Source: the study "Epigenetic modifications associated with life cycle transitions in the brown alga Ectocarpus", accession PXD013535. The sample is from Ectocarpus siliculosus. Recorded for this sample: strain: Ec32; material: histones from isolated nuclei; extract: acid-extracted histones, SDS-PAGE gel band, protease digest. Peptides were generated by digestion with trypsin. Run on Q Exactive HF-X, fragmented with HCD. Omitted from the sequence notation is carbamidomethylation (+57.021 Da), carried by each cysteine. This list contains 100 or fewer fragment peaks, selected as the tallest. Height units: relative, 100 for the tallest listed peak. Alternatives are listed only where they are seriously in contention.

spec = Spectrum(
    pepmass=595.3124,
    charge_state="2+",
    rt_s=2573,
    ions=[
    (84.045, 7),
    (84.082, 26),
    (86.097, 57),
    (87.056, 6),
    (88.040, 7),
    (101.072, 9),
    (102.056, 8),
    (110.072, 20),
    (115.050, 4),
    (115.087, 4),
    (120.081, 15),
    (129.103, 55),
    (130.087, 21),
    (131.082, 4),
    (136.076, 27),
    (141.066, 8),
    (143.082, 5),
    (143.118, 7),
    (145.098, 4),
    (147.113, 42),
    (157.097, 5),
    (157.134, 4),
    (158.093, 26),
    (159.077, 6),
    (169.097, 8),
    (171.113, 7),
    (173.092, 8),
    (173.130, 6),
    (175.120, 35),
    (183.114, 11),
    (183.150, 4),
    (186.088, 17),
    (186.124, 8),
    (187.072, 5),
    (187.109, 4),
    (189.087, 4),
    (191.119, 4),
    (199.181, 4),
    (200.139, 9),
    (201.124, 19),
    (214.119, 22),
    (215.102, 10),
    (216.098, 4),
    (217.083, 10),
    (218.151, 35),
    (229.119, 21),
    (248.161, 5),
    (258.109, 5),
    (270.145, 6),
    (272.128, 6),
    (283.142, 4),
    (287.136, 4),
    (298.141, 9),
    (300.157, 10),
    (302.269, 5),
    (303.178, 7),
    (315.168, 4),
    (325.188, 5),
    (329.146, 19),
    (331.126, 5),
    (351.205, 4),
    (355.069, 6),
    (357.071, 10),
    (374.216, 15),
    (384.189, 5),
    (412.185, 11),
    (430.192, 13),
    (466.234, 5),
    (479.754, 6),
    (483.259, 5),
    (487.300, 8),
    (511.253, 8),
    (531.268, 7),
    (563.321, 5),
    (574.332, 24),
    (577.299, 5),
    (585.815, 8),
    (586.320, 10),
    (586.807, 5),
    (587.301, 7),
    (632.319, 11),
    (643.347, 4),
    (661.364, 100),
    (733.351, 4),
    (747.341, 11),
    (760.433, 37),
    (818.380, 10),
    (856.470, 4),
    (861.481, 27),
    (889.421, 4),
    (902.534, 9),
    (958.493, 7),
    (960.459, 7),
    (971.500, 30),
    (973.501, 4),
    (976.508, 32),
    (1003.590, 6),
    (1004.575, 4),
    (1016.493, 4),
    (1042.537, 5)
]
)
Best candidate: GGVDTVSSLAQR (confident)
Elemental formula: C48H84N16O19
Precursor mass error: +0.3 ppm
Cleavages seen: 10 of 11
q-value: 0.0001
Protein's organism: Ectocarpus siliculosus
Neutral mass: 1188.610 Da
Fragment annotation:
84.045,imm. Q-NH3
86.097,imm. L/I
87.056,a2
88.040,imm. D
101.072,imm. Q
115.050,b2
158.093,y1-NH3
175.120,y1
186.124,a3
214.119,b3
303.178,y2
329.146,b4
374.216,y3
412.185,b5-H2O
430.192,b5
479.754,y9-H2O++
487.300,y4
511.253,b6-H2O
574.332,y5
661.364,y6
760.433,y7
861.481,y8
958.493,y9-H2O
976.508,y9